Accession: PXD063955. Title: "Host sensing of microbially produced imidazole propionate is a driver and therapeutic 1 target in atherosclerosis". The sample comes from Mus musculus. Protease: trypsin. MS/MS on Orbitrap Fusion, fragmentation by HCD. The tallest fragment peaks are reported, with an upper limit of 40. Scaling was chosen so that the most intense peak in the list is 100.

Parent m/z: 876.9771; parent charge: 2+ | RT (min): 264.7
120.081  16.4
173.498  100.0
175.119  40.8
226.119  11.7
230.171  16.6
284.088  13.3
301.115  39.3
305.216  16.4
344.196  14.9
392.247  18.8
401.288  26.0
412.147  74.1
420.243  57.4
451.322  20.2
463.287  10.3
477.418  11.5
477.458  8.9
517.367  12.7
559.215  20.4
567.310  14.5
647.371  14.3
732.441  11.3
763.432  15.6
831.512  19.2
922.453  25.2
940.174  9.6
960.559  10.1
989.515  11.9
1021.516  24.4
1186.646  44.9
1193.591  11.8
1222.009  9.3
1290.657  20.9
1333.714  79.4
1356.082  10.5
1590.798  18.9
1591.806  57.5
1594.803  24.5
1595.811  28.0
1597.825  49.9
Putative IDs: {"[+304.2071]-DFPEEVPFVITR": "99%"}
Formula: C76[13C]7H126N16[15N]2O23 | Precursor error: -1.3 ppm | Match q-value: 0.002 | Precursor neutral mass: 1751.940 Da | Order not fixed by the main ion series: P3-E4, P7-T11
Ion assignments:
* 175.119 = y1
* 732.441 = y6
* 831.512 = y7
* 960.559 = y8
* 1186.646 = y10
* 1333.714 = y11
* 420.243 = b1
* 567.310 = b2
* 922.453 = b5
* 1021.516 = b6
* 392.247 = a1
* 344.196 = int. VPF
* 120.081 = immonium F
* 305.216 = cleaved tag